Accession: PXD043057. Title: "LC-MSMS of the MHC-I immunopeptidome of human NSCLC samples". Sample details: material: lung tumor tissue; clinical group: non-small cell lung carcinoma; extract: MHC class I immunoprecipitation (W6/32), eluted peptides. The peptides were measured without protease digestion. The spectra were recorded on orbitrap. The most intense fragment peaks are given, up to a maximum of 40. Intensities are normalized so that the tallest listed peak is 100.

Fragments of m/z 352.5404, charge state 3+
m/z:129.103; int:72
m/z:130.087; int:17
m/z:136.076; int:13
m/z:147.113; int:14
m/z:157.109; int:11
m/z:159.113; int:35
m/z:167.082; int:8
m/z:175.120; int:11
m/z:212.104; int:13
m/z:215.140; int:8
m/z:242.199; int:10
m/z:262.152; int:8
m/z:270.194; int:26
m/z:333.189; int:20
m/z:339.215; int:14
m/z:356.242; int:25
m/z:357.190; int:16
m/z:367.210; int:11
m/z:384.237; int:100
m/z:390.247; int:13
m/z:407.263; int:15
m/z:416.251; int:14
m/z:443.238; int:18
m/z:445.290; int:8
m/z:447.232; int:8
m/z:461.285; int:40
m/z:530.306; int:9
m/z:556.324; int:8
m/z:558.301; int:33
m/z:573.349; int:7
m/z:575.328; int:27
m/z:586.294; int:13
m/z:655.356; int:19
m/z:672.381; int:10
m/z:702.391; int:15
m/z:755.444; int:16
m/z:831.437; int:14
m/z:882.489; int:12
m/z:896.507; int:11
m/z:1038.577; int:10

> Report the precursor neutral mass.
Result 1054.599 Da; calc: (m/z − 1.00728) × 3.

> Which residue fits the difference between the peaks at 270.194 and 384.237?
The two peaks differ by 114.043; this matches asparagine (N), residue mass 114.043.

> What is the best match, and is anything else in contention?
RLNPNASRK (very high, 99%)

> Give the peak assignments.
129.103 is y1-18, 130.087 is y1-17, 147.113 is y1, 212.104 is int. NP, 242.199 is a2, 270.194 is b2, 356.242 is a3, 367.210 is b3-17, 384.237 is b3, 390.247 is y3, 461.285 is y4, 558.301 is y5-17, 575.328 is y5, 655.356 is y6-17, 672.381 is y6, 882.489 is y8-17

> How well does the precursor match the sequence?
theoretical_mz=352.5405; error=-0.2 ppm.

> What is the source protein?
RNA-binding protein NOB1 (NOB1, Q9ULX3), residues 398 to 406.

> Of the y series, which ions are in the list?
y1, y3, y4, y5 and y6.